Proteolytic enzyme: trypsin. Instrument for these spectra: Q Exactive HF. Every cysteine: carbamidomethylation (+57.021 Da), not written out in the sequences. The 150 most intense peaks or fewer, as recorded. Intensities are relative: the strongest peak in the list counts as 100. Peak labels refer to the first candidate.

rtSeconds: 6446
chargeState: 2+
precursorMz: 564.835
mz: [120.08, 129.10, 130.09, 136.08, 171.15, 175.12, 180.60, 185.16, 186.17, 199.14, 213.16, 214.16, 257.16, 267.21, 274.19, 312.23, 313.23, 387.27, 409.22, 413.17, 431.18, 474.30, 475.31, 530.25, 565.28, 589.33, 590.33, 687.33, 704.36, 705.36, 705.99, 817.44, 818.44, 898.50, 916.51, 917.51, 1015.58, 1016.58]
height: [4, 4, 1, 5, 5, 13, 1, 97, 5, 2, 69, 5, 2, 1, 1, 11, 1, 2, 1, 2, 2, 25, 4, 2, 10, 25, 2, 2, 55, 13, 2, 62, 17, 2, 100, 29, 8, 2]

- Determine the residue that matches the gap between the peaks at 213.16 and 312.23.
  The separation is 99.07, consistent with valine (V) at residue mass 99.07.

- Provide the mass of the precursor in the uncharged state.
  1127.655 Da, calculated as (m/z − 1.00728) × 2.

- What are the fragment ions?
  171.15 [int(VV-CO)], 175.12 [y1], 185.16 [a2], 186.17 [a2 13C], 199.14 [int(VV)], 213.16 [b2], 214.16 [b2 13C], 257.16 [y2-NH3], 274.19 [y2], 312.23 [b3], 313.23 [b3 13C], 387.27 [y3], 409.22 [y7(2+)], 431.18 [int(IDDS)], 474.30 [y4], 475.31 [y4 13C], 589.33 [y5], 590.33 [y5 13C], 687.33 [y6-NH3], 704.36 [y6], 705.36 [y6 13C], 817.44 [y7], 818.44 [y7 13C], 898.50 [y8-H2O], 916.51 [y8], 917.51 [y8 13C], 1015.58 [y9], 1016.58 [y9 13C]

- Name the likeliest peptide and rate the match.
    LVVIDDSIVR	almost certain, 99%

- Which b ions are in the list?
  b2 and b3.

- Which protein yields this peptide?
  Amidophosphoribosyltransferase (purF, B9L6C7, Nautilia profundicola), residues 342 to 351.

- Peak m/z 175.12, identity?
  You are looking at y1 at m/z 175.12, which corresponds to the last residue (R), charge 1+.

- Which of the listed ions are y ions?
  y1, y2, y3, y4, y5, y6, y7, y8 and y9.